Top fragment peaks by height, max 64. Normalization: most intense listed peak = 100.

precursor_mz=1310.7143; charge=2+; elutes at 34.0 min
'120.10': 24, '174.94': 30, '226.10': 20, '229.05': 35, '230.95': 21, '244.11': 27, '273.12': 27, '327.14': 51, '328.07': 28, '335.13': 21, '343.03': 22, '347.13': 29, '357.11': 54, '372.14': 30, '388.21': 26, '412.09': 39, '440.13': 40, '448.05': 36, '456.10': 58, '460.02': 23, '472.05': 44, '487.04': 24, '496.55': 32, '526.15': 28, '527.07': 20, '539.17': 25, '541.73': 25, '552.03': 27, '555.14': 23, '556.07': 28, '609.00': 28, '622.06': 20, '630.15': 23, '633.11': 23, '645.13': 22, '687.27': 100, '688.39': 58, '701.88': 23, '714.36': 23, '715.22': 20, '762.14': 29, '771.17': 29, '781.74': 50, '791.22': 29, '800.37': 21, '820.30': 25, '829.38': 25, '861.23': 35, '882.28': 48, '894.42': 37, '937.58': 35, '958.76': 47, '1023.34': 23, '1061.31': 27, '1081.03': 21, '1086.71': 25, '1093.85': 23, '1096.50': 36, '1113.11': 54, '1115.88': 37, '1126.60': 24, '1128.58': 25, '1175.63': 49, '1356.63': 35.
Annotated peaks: 335.13 is y3 | 448.05 is y4 | 687.27 is y7 | 800.37 is y8 | 244.11 is b2 | 357.11 is b3 | 456.10 is b4 | 555.14 is b5 | 226.10 is b2-H2O | 1023.34 is b10-NH3 | 688.39 is y7 isotope
Peptide candidates:
1) ENLVVTPTSVSPNNPLSAIPAALTSK, 0.90
PTMs: none; Precursor error: +0.8 ppm; From protein: Simjang, isoform E (simj, M9PF79); Order taken from the database: E1-N2, T6-A18, P20-A22, T24-K26

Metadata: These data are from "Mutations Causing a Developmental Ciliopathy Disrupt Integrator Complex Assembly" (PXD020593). Organisms in this study: Drosophila melanogaster and Homo sapiens. Experimental condition: strain: S2. The proteins underwent trypsin digestion. The spectra were recorded on Orbitrap Fusion. Low-resolution MS/MS; allow 0.5 m/z on fragment masses.